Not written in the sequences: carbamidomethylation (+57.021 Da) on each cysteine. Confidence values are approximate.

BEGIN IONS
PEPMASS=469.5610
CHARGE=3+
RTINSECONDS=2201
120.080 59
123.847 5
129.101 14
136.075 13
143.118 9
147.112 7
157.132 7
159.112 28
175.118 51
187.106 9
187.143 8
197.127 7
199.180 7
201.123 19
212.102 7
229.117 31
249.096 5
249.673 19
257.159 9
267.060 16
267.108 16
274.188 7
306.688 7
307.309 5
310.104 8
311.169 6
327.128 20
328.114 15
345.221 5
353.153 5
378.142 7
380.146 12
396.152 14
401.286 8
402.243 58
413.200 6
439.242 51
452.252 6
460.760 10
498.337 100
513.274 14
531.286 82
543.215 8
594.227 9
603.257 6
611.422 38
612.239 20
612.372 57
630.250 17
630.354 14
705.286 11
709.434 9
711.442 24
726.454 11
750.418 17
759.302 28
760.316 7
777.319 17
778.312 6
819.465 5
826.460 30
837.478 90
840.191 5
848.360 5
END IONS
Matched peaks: [(175.118, "y1"), (274.188, "y2"), (345.221, "y3"), (402.243, "y4"), (531.286, "y5"), (630.354, "y6"), (267.108, "b2"), (396.152, "b3"), (543.215, "b4"), (630.250, "b5"), (777.319, "b6"), (257.159, "y2-NH3"), (513.274, "y5-H2O"), (249.096, "b2-H2O"), (378.142, "b3-H2O"), (612.239, "b5-H2O"), (759.302, "b6-H2O"), (120.080, "Imm-F")]
Ranking:
1. EHEFSFVEGAVR, probability 99%
PTMs: none; Chemical formula: C63H91N17O20; Explained intensity: 35%; Backbone bonds with an ion: 10 of 11; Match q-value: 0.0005; Protein match: Protein let-418 (let-418, G5EBZ4); Protein's organism: Caenorhabditis elegans; Observed mass: 1405.661 Da; Stretches of unproven order: E1-H2

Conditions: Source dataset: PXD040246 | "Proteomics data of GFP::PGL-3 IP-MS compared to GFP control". The origin of the sample is Caenorhabditis elegans. Experimental condition: material: embryos; treatment: heat stress (26 °C); extract: GFP-Trap immunoprecipitation. Digestion of the proteins employed trypsin. These are HCD spectra acquired on Orbitrap Exploris 480.